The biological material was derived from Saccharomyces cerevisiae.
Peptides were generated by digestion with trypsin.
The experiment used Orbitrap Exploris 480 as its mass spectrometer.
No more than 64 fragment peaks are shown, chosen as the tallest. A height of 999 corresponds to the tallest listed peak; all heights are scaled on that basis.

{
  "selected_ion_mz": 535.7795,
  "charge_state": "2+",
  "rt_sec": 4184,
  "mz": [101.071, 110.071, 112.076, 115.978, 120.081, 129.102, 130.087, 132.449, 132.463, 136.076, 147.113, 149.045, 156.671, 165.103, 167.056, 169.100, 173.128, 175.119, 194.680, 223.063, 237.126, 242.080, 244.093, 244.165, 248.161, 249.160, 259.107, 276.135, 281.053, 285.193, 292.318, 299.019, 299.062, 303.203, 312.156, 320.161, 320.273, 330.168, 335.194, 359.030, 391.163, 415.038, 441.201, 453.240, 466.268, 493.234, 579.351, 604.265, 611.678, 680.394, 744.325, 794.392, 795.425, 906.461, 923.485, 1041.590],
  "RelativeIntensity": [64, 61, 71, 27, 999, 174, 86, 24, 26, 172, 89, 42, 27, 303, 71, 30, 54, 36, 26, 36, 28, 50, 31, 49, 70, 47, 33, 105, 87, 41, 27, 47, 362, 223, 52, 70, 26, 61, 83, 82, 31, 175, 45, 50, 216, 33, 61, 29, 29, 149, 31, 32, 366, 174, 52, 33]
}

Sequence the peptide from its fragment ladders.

The precursor sits at m/z 535.7795 with charge 2+, so the neutral mass is 1069.544 Da.

y series, read from the C-terminus, starting from water plus a proton (19.018):
y1 147.113: +128.095 = K
y? 303.203: +156.090 = a gap that fits R, or G + V (order open)
y? 466.268: +163.065 = Y
y? 579.351: +113.083 = L/I
y? 680.394: +101.043 = T
y? 795.425: +115.031 = D
y? 923.485: +128.060 = Q
From the last y ion to the whole peptide (MH+): 147.07 = F

For the b series, read from the N-terminus and start from a proton (1.007):
b2 276.135: +275.128 = a gap that fits F + Q, or K + M(+15.99) (order open)
b3 391.163: +115.028 = D

Putting the steps together: FQDTLY{156.090}K. This is not a full sequence. Each L may be isoleucine.

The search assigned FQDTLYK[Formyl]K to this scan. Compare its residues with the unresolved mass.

- K[Formyl]: calculated 156.090, observed 156.090
Its calculated mass is 1069.544 Da, and the precursor gives 1069.544.

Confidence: 90%
Explained peaks:
| m/z | ion |
|---|---|
| 147.113 | y1+ |
| 303.203 | y2+ |
| 466.268 | y3+ |
| 579.351 | y4+ |
| 680.394 | y5+ |
| 795.425 | y6+ |
| 923.485 | y7+ |
| 276.135 | b2+ |
| 391.163 | b3+ |
| 129.102 | y1-H2O+ |
| 130.087 | y1-NH3+ |
| 285.193 | y2-H2O+ |
| 906.461 | y7-NH3+ |
| 453.240 | y7-H2O++ |
| 259.107 | b2-NH3+ |
| 244.093 | internal QD |
| 312.156 | internal DTL-H2O |
| 320.161 | internal YK[Formyl] |
| 330.168 | internal DTL |
| 493.234 | internal DTLY |
| 101.071 | imm Q |
| 120.081 | imm F |
| 136.076 | imm Y |